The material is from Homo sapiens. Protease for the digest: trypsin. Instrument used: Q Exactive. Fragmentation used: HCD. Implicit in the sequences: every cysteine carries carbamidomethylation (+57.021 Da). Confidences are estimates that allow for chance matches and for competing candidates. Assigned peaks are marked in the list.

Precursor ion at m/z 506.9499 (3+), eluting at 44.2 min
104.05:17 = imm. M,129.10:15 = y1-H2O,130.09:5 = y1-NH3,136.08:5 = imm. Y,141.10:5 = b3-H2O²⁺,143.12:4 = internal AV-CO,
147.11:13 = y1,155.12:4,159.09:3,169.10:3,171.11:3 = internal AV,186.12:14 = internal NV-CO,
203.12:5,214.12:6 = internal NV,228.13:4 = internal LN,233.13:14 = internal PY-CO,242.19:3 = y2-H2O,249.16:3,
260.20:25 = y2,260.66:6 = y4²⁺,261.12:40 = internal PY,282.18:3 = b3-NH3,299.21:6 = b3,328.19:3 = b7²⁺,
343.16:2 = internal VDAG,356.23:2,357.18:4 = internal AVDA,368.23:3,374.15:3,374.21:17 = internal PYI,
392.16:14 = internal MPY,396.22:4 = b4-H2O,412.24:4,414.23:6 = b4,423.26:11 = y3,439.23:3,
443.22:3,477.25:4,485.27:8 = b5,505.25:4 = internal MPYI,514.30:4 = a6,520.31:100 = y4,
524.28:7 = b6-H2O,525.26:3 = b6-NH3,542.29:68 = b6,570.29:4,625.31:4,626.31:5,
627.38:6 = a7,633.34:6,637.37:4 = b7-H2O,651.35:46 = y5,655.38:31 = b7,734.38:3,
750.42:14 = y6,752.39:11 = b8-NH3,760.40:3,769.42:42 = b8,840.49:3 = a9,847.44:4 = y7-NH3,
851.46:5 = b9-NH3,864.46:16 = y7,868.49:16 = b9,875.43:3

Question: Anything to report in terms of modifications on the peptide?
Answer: No, nothing to report.

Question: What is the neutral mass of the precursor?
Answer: 1517.828 Da, the result of (m/z minus 1.00728) times 3.

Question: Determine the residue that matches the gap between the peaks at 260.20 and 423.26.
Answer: The two peaks differ by 163.06; this matches tyrosine (Y), residue mass 163.06.

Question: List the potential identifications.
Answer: {"KAVDAGLNVMPYIK": "99%"}

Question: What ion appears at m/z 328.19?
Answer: m/z 328.19 = b7²⁺; the first 7 residues (KAVDAGL), charge 2+.